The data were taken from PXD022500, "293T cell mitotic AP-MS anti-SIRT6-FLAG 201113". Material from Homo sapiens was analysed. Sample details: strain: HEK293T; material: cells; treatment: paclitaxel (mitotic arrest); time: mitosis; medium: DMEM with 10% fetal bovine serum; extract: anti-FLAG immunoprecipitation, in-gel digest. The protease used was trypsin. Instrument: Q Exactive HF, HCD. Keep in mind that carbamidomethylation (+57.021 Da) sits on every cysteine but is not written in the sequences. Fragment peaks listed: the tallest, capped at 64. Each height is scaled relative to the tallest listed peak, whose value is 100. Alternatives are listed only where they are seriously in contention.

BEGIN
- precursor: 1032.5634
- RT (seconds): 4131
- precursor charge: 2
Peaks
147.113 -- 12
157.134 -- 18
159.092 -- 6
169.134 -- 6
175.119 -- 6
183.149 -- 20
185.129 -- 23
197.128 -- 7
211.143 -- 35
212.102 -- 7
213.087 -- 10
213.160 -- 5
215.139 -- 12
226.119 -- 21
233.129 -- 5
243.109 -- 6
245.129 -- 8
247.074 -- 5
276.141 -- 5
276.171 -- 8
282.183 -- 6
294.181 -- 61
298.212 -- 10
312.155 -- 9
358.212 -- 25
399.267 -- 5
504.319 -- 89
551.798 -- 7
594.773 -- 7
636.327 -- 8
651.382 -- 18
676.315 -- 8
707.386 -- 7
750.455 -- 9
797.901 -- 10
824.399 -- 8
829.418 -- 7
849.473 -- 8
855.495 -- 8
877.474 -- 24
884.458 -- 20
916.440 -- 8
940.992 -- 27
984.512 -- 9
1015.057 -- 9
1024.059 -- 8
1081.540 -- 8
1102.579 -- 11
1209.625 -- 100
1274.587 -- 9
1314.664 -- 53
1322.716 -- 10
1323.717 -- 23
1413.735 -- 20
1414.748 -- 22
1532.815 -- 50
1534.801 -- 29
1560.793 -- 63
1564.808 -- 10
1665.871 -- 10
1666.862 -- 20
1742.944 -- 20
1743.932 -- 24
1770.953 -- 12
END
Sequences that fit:
1. ALLTTNQLPQPDVFPLFK plus a sodium ion in place of a proton (+21.982 Da), site not determined | probable, 90%
Protein's organism: Homo sapiens
Measured neutral mass: 2063.112 Da
Peak identities: [(147.113, "y1"), (294.181, "y2"), (504.319, "y4"), (651.382, "y5"), (750.455, "y6"), (984.512, "y8"), (1209.625, "y10"), (1322.716, "y11"), (1564.808, "y13"), (1665.871, "y14"), (185.129, "b2"), (298.212, "b3"), (399.267, "b4"), (855.495, "b8"), (1314.664, "b12"), (1413.735, "b13"), (1560.793, "b14"), (1770.953, "b16"), (276.171, "y2-H2O"), (157.134, "a2"), (1532.815, "a14"), (1742.944, "a16"), (1024.059, "precursor-NH3++"), (183.149, "internal LP-CO"), (197.128, "internal LT-H2O"), (211.143, "internal LP"), (215.139, "internal LT"), (226.119, "internal PQ"), (243.109, "internal NQ"), (245.129, "internal FP"), (358.212, "internal FPL"), (1414.748, "b13 isotope"), (1666.862, "y14 isotope"), (1743.932, "a16 isotope")]